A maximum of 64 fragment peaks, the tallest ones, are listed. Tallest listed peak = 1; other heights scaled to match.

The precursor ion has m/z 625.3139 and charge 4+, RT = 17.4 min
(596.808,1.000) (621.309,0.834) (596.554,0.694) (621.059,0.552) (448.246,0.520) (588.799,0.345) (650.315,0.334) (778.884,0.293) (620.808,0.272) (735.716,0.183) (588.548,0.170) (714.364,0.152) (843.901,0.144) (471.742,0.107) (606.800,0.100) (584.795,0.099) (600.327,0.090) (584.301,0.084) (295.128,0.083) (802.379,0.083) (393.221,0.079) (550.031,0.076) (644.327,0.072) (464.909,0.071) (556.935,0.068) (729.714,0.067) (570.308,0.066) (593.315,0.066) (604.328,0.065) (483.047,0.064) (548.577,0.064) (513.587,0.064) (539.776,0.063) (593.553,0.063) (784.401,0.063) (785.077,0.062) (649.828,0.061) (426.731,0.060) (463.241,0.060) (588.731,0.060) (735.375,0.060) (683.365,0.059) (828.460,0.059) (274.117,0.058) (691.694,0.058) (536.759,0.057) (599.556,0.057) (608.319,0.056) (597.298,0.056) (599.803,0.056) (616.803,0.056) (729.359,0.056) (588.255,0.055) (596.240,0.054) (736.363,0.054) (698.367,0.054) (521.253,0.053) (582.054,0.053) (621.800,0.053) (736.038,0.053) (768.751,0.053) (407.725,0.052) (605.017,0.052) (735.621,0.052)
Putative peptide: DWRKNIEEKSGMEGRKKMFE [highly likely, 90%]
Molecular formula: C107H172N32O33S2
Explained intensity: 61%
Organism: Mus musculus
Precursor neutral mass: 2497.226 Da
What each peak is: 274.12 (a2), 295.13 (y2), 448.25 (y7 2+), 471.74 (b7 2+), 596.55 (y19 4+), 596.81 (y19 4+ isotope), 606.80 (y10 2+), 620.81 (parent-H2O 4+), 621.06 (parent-NH3 4+), 621.31 (parent-NH3 4+ isotope), 650.32 (y11 2+), 691.69 (b17 3+), 714.36 (y12 2+), 729.36 (b12-NH3 2+), 735.38 (b18 3+), 778.88 (y13 2+), 784.40 (b19 3+), 802.38 (b13 2+)

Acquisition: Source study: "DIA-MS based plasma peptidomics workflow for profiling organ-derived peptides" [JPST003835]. The biological material was derived from Mus musculus. The sample: material: muscle; extract: endogenous peptide extract. No protease step here; the peptides were measured undigested. MS used: timsTOF HT.